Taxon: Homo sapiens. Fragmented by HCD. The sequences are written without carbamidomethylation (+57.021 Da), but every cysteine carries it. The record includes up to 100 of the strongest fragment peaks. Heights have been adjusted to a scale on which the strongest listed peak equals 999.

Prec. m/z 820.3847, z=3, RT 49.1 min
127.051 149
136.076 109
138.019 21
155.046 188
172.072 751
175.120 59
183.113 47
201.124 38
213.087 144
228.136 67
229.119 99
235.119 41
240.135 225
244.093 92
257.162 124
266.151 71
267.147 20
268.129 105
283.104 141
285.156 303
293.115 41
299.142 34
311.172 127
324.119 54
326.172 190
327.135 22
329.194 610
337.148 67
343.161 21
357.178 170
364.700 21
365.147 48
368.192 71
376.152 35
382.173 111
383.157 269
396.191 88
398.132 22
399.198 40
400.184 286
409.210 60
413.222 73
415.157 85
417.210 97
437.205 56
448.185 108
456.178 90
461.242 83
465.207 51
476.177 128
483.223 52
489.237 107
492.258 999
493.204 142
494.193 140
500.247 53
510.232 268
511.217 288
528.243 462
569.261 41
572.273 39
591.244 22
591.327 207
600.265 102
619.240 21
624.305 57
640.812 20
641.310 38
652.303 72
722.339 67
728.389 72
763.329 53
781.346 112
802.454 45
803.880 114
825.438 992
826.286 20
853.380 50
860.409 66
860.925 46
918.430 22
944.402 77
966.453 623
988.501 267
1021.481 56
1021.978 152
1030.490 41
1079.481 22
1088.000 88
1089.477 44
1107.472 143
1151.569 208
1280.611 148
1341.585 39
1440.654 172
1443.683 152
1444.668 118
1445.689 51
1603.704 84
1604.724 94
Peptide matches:
1. GNLDQPDLYYEYYPHVYPGR | 99%
Modifications: none
Monoisotopic mass: 2458.1230 Da
Precursor error: +3.8 ppm
Species: Homo sapiens
Precursor neutral mass: 2458.132 Da
Order taken from the database: G1-N2, P6-D7, P18-G19
Peak assignments: 175.120 (y1 +R) | 329.194 (y3 +PG) | 492.258 (y4 +Y) | 591.327 (y5 +V) | 728.389 (y6 +H) | 364.700 (y6(2+)) | 825.438 (y7 +P) | 413.222 (y7(2+)) | 988.501 (y8 +Y) | 1151.569 (y9 +Y) | 1280.611 (y10 +E) | 640.812 (y10(2+)) | 1443.683 (y11 +Y) | 722.339 (y11(2+)) | 803.880 (y12(2+) +Y) | 860.409 (y13(2+) +L) | 966.453 (y15(2+) +PD) | 1030.490 (y16(2+) +Q) | 1088.000 (y17(2+) +D) | 172.072 (b2 +GN) | 285.156 (b3 +L) | 400.184 (b4 +D) | 528.243 (b5 +Q) | 1021.481 (y16-18(2+)) | 1021.978 (y16-17(2+)) | 1079.481 (y17-17(2+)) | 155.046 (b2-17) | 267.147 (b3-18) | 268.129 (b3-17) | 382.173 (b4-18) | 383.157 (b4-17) | 510.232 (b5-18) | 511.217 (b5-17) | 257.162 (a3) | 500.247 (a5) | 201.124 (internal LD-28) | 213.087 (internal PD) | 228.136 (internal NL) | 229.119 (internal LD) | 235.119 (internal PH) | 244.093 (internal DQ) | 293.115 (internal YE) | 299.142 (internal YY-28) | 326.172 (internal PDL) | 327.135 (internal YY) | 343.161 (internal NLD) | 357.178 (internal LDQ) | 456.178 (internal YYE) | 489.237 (internal PDLY) | 569.261 (internal LYYE) | 619.240 (internal YYEY) | 652.303 (internal PDLYY) | 781.346 (internal PDLYYE) | 136.076 (Imm-Y)